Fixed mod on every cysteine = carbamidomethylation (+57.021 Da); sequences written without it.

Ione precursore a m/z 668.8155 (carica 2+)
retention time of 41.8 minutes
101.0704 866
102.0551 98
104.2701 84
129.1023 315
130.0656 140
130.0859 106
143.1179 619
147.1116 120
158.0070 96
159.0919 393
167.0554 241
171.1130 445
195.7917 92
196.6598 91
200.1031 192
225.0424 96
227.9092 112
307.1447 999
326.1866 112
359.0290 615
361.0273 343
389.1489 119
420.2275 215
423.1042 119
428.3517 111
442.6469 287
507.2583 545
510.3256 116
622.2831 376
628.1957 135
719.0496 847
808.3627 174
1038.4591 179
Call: VAQTEWDSICK
ID confidence: confident, 99%
Other contenders: n/a
Error: +2.7 ppm
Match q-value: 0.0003
Protein: TPM domain-containing protein (HMPREF9195_01830, A0AA87TEE7)
Precursor neutral mass: 1335.616 Da
Peak assignments:
- imm Q, 101.07
- imm E, 102.06
- y1-H2O, 129.10
- y1-NH3, 130.09
- a2, 143.12
- y1, 147.11
- imm W, 159.09
- b2, 171.11
- internal-AQ, 200.10
- y2, 307.14
- y3, 420.23
- y4, 507.26
- y5, 622.28
- y6, 808.36
- y8, 1038.46

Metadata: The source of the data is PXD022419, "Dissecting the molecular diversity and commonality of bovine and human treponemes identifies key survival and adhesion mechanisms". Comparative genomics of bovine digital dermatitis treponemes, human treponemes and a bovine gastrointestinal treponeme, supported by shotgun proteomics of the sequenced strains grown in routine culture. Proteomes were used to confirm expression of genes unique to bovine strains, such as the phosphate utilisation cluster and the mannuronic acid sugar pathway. Conditions of this sample: material: cell pellet. The protease used was trypsin. Data were collected on Q Exactive.